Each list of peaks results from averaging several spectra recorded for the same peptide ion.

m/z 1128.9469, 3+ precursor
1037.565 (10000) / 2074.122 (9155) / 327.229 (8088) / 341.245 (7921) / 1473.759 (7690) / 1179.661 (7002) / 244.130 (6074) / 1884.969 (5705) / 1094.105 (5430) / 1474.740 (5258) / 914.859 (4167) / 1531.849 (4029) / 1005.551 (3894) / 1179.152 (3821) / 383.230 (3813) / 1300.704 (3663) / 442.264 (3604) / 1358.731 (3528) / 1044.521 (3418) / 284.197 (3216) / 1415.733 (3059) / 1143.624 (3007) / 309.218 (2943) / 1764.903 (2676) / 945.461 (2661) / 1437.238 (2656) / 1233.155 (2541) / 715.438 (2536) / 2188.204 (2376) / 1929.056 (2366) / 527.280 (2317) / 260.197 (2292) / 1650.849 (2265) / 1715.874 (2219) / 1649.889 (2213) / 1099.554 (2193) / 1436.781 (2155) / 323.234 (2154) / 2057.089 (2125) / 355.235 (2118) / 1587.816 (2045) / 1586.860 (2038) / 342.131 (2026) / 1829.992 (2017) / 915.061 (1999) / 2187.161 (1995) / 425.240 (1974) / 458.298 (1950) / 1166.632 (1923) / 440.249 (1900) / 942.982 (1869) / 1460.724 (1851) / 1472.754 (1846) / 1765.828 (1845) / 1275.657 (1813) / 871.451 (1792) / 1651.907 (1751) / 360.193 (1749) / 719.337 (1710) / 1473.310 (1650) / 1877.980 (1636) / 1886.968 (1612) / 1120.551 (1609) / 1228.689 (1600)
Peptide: ILSQLDDGSVAVLPVIDSTNQYLLDRIGELK [0.90]
Modified residues: none
Molecular formula: C150H250N38O50
Monoisotopic mass: 3383.8188 Da
Explained intensity: 39%
Bond coverage: 13 of 30
Order not shown by the fragments: I1-Q4, G8-S9, P14-V15, S18-D25, R26-E29, L30-K31
Labelled peaks: y18^2 = 1037.565 | y18 = 2074.122 | y21^2+i = 1179.661 | int GSV = 244.130 | y19^2 = 1094.105 | y21^2 = 1179.152 | y24^2 = 1300.704 | b4 = 442.264 | int AVL = 284.197 | y26^2 = 1415.733 | y20^2 = 1143.624 | y15 = 1764.903 | y6 = 715.438 | y2 = 260.197 | y14 = 1649.889 | b11 = 1099.554 | y18-17 = 2057.089 | y19 = 2187.161 | b4-17 = 425.240 | y16 = 1877.980 | y22^2 = 1228.689

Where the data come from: Origin (species): Escherichia coli. Fragmentation = HCD.